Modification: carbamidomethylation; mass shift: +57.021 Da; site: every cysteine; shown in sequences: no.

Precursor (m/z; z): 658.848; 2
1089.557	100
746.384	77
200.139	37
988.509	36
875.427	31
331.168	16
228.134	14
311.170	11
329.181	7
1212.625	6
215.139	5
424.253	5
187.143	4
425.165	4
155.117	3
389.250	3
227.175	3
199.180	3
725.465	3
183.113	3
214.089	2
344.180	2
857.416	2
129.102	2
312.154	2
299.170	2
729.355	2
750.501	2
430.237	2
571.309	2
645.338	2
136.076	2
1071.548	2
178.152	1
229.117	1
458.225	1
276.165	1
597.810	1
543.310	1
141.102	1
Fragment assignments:
y2 +RT	276.165
y3 +I	389.250
y6 +PME	746.384
y7 +E	875.427
y8 +L	988.509
y9 +T	1089.557
b2 +NI	228.134
b3 +T	329.181
b5 +LE	571.309
y6-NH3	729.355
y7-H2O	857.416
y9-H2O	1071.548
b3-H2O	311.170
b3-NH3	312.154
b4-H2O	424.253
a2	200.139
a5	543.310
IT-CO internal	187.143
IT internal	215.139
TLE internal	344.180
Peptide call: NITLEPMEIRT (very strong)
Modified residues: none | Chemical formula: C56H97N15O19S | Theoretical neutral mass: 1315.6806 Da | Bonds covered: 6 of 10 | Source protein: Lysosomal alpha-mannosidase (MAN2B1, O00754) | Protein positions: 989-999 | Observed mass: 1315.681 Da

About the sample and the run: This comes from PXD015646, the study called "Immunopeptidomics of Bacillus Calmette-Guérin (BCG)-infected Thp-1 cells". Experimental condition: organism: Homo sapiens infected with Mycobacterium bovis BCG; strain: THP-1; material: macrophage-like cells (PMA-differentiated); treatment: infection with BCG-GFP; extract: HLA class I-bound peptides (W6/32 immunoprecipitation); fraction: pooled odd HPLC fractions. Protease treatment was omitted before the peptides were measured. The instrument used was Orbitrap Fusion Lumos.